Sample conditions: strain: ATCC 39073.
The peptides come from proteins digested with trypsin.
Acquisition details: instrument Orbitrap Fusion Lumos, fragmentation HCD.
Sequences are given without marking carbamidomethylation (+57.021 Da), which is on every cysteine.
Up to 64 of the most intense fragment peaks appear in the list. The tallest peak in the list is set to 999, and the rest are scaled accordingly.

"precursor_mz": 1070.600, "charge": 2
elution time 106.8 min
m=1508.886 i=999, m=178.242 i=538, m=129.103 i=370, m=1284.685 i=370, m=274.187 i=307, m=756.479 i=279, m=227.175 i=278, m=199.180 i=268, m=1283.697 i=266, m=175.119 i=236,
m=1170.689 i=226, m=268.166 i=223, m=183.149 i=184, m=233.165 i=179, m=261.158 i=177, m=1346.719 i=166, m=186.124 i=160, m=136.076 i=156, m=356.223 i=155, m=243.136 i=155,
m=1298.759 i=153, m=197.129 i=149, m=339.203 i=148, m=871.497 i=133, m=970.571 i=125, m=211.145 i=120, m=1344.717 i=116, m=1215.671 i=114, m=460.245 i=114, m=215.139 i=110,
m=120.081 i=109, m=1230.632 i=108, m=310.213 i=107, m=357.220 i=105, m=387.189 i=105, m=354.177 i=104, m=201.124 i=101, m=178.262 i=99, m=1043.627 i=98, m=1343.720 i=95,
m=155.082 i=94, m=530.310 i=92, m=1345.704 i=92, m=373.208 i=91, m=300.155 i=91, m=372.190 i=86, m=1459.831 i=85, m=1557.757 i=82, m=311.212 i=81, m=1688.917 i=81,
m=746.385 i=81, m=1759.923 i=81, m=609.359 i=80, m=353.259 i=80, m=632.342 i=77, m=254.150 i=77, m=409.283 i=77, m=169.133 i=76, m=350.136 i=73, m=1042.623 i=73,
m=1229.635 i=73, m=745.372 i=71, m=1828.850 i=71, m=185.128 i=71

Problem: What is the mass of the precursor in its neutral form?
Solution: A neutral mass of 2139.185 Da follows from (m/z − 1.00728) × 2.

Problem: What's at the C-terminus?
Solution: R (arginine).

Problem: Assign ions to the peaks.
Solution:
y1+	175.119
y2+	274.187
y5+	530.310
y7+	756.479
y8+	871.497
y9+	970.571
y11+	1170.689
y12+	1298.759
y14+	1508.886
b2+	261.158
b6+	632.342
b3-H2O+	372.190
a2+	233.165
internal-PIQ	339.203
immonium F	120.081

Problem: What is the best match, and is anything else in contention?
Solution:
1. IFEGGKPIQSLVDLIAANVR, probable, 90%

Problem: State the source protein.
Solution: 5-oxoprolinase (ATP-hydrolyzing) (Moth_1966, Q2RH25), residues 167 to 186 (other genes whose proteins hold it: 1).

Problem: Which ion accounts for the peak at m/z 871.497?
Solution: For m/z 871.497, the assignment is y8+: the last 8 residues (DLIAANVR), charge 1+.

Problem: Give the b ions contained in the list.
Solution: b2 and b6.

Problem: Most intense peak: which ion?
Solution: Ion: y14+. m/z: 1508.886. Corresponds to the last 14 residues (PIQSLVDLIAANVR), charge 1+.